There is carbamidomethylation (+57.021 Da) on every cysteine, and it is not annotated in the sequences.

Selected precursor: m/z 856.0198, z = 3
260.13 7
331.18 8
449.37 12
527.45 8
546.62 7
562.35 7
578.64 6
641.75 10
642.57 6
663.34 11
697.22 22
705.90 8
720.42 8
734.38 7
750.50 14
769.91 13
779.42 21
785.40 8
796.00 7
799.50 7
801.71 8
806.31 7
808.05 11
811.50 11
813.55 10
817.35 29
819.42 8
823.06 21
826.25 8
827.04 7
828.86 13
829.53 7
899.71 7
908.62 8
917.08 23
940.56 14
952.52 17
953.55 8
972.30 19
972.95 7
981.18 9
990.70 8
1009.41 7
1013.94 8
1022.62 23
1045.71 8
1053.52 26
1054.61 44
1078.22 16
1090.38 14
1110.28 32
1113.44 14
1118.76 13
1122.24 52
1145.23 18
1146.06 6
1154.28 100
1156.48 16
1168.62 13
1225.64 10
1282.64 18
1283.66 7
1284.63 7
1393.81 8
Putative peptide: MQAQM(diox)QMQM(ox)QGGDTDSSTLGHHV
Confidence: medium
Alternatives: MQAQM(diox)QM(ox)QMQGGDTDSSTLGHHV - very low
Same sequence; the site is what is uncertain.
Source protein: Septin-2 (Septin2, Q91Y81) | Position in protein: 339-361 | Precursor neutral mass: 2565.038 Da
Fragment assignments (top candidate): 1154.28: y21++; 1054.61: y19++; 817.35: b22+++; 1053.52: y10; 779.42: y15++; 1282.64: y13; 1145.23: y21-H2O++; 952.52: y9; 1156.48: b9 or b21++; 750.50: y7; 769.91: y21+++; 1118.76: y20++; 1168.62: y11; 449.37: y4; 663.34: y6; 808.05: b14++; 1225.64: y12; 641.75: y13++; 953.55: y9 M+1; 527.45: y10++; 705.90: y14++; 331.18: b3; 819.42: y8-H2O; 1009.41: b8; 562.35: y5; 1284.63: b10; 260.13: b2; 972.95: y18++; 1283.66: y13 M+1

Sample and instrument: The sample was taken from Rattus norvegicus. Sample details: material: brain membranes; extract: affinity purified protein complexes, in-gel tryptic digest. Digestion enzyme: trypsin. The measurements were made on LTQ Orbitrap Elite. MS2 resolution: low (0.5 m/z tolerance).